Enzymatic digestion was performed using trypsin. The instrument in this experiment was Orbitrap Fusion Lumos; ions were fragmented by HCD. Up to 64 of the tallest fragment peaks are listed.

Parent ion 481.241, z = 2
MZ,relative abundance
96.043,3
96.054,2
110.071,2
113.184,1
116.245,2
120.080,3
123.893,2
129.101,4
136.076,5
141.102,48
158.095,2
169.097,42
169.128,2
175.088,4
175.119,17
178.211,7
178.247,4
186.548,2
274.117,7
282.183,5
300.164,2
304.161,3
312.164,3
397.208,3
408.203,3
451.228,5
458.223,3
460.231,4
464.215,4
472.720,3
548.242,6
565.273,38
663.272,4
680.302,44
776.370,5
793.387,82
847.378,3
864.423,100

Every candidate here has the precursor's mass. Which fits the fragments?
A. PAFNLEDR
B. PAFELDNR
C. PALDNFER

Choice C, PALDNFER. Matching the b and y ions to the spectrum gives 4 for A, 4 for B and 10 for C.

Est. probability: 99%
Marked peaks:
imm F	120.080
a_2	141.102
y_1-NH3	158.095
b_2	169.097
y_1	175.119
b_3	282.183
y_2	304.161
b_4	397.208
y_3	451.228
precursor-NH3 2+	472.720
y_4-NH3	548.242
y_4	565.273
y_5-NH3	663.272
y_5	680.302
y_6	793.387
y_7	864.423